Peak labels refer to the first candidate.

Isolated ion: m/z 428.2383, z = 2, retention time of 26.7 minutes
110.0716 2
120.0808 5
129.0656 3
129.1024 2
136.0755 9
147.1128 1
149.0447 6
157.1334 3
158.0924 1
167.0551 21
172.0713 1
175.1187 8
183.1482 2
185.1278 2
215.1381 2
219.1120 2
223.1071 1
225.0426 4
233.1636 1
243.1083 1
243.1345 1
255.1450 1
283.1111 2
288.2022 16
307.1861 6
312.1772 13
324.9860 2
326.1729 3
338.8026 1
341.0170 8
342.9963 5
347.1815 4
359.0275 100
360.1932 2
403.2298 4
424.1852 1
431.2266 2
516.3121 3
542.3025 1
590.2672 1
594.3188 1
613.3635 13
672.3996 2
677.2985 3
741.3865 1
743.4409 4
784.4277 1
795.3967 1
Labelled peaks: 129.0656 b2 | 158.0924 y1-NH3 | 175.1187 y1 | 243.1083 b3 | 288.2022 y2 | 307.1861 y5^2+ | 326.1729 internal-PLD | 403.2298 y3 | 516.3121 y4 | 613.3635 y5 | 784.4277 y7
Top hit: AGNPLDLR (prob. 50%); alternatively AGNPIDLR (prob. 50%)

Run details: Enzyme: trypsin. MS instrument: Q Exactive | fragmentation: HCD.